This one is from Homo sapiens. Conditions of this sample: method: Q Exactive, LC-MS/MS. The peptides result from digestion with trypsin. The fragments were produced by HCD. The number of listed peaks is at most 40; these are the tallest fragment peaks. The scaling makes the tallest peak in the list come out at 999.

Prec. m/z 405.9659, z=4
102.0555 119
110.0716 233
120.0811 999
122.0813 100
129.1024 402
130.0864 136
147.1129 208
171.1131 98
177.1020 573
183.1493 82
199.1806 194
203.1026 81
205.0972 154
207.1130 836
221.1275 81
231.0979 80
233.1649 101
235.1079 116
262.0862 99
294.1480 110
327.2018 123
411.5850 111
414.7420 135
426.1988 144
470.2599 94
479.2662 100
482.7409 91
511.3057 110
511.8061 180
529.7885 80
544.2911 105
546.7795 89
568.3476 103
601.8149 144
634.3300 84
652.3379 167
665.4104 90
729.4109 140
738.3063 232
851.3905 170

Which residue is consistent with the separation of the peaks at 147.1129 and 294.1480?
Gap 147.0351: methionine (M) with oxidation, residue mass 147.0354.

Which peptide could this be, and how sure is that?
IGFTGSTEVGKHIM[+15.9949]K, very strong, 99%

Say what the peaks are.
147.1129 y1
294.1480 y2
544.2911 y4
729.4109 y6
414.7420 y7^2
479.2662 y8^2
529.7885 y9^2
601.8149 y11^2
652.3379 y12^2
171.1131 b2
129.1024 y1-H2O
130.0864 y1-NH3
665.4104 y6-CH4SO
470.2599 y8-H2O^2
102.0555 immonium E
110.0716 immonium H
120.0811 immonium F

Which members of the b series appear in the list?
b2.